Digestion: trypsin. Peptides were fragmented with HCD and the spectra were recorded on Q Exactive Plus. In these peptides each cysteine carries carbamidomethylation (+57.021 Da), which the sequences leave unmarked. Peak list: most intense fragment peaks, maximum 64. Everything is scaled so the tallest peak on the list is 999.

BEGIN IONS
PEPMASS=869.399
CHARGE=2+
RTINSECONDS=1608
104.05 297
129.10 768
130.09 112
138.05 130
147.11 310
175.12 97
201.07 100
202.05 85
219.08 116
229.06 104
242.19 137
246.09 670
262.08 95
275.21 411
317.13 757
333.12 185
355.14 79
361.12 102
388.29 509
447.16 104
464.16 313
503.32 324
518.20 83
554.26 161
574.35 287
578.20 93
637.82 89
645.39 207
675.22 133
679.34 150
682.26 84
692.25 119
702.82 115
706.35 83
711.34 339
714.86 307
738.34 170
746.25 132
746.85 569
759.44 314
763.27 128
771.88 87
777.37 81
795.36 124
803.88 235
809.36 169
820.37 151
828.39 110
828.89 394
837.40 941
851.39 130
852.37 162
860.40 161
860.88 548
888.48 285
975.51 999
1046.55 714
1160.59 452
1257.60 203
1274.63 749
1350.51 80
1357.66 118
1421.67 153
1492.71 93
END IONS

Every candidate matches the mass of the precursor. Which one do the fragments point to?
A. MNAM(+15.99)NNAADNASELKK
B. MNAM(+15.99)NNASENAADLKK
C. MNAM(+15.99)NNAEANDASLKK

Option B. Match counts for b and y ions: 20 for A, 24 for B and 20 for C.

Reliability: very strong, 99%
Ions assigned: 104.05 immonium M; 129.10 y1-H2O; 130.09 y1-NH3; 147.11 y1; 219.08 internal AM(+15.99); 229.06 b2-NH3; 242.19 internal LK; 246.09 b2; 262.08 internal M(+15.99)N; 275.21 y2; 317.13 b3; 333.12 internal NAM(+15.99); 388.29 y3; 447.16 internal NAM(+15.99)N; 464.16 b4; 503.32 y4; 574.35 y5; 578.20 b5; 637.82 y12++; 645.39 y6; 675.22 b6-NH3; 679.34 y13-CH4SO++; 692.25 b6; 702.82 y13-NH3++; 711.34 y13++; 714.86 y14-CH4SO++; 738.34 y14-NH3++; 746.85 y14++; 759.44 y7; 771.88 y15-CH4SO++; 795.36 y15-NH3++; 803.88 y15++; 837.40 prec-CH4SO++; 860.40 prec-H2O++; 860.88 prec-NH3++; 888.48 y8; 975.51 y9; 1046.55 y10; 1160.59 y11; 1257.60 y12-NH3; 1274.63 y12; 1350.51 b13; 1421.67 y13; 1492.71 y14